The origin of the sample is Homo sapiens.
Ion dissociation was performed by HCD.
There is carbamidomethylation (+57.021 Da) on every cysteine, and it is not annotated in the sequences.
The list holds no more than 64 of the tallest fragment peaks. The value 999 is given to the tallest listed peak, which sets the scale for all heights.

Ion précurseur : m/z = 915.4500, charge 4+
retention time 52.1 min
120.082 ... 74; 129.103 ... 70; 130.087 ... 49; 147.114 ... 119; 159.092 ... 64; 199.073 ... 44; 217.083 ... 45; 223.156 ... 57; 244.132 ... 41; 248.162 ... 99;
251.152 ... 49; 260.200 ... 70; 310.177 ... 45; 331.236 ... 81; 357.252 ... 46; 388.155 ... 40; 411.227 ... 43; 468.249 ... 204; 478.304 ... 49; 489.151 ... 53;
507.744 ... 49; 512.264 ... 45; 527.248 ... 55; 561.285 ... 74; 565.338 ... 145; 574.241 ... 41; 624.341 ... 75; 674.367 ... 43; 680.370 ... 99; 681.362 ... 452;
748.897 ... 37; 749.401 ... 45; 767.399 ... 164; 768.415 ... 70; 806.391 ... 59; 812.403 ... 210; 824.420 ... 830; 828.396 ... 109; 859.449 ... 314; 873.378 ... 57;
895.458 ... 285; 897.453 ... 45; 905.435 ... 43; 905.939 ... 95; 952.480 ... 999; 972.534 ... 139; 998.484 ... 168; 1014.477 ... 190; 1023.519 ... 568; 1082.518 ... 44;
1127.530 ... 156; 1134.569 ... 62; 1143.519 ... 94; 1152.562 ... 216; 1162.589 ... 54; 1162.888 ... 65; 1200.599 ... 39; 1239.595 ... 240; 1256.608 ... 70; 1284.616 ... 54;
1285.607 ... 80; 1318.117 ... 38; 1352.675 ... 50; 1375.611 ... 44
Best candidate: IKEASMAKYYASEIAGQTTSKCIEWMGGVGYTK (0.90)
Mods: only the fixed ones
Theoretical neutral mass: 3657.7517 Da
Error: +5.2 ppm
Explained intensity: 21%
Bond coverage: 9 of 32
Protein: Short/branched chain specific acyl-CoA dehydrogenase, mitochondrial (ACADSB, P45954)
Protein positions: 364-396
Residues the ladder does not order: I1-I23, G28-V29
Identified fragments:
ion	m/z
y1	147.114
y2	248.162
y3	411.227
y4	468.249
y6	624.341
y7	681.362
y8	812.403
y9	998.484
y10	1127.530
y1-H2O	129.103
y1-NH3	130.087
imm W	159.092